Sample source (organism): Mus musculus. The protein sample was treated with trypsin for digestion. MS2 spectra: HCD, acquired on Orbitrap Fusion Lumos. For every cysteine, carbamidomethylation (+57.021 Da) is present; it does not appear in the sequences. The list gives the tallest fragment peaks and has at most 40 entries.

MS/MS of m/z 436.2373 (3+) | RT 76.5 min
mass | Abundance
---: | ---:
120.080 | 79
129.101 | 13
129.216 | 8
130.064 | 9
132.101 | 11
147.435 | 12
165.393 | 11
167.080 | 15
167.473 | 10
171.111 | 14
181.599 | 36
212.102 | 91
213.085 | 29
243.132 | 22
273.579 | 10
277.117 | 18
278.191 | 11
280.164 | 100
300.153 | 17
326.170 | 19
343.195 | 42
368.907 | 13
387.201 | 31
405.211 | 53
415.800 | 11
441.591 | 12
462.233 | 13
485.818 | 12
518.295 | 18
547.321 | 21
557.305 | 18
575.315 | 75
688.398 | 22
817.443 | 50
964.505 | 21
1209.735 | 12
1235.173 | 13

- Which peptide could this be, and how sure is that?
  KFELGLEFPNL - almost certain

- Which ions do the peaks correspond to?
  y1 (132.101), y3 (343.195), b3 (405.211), b4 (518.295), b5 (575.315), b6 (688.398), b7 (817.443), b8 (964.505), y3-NH3 (326.170), b3-H2O (387.201), b5-H2O (557.305), a5 (547.321), internal LG (171.111), internal PN (212.102), internal EL (243.132), internal FE (277.117), internal ELG (300.153), imm F (120.080)

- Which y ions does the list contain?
  y1 and y3.

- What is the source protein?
  Glutathione S-transferase class-mu 26 kDa isozyme (P08515, Schistosoma japonicum), residues 45 to 55.

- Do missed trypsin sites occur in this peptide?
  Yes, 1: after K1.

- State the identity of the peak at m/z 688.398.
  m/z 688.398 = b6; the first 6 residues (KFELGL), charge 1+.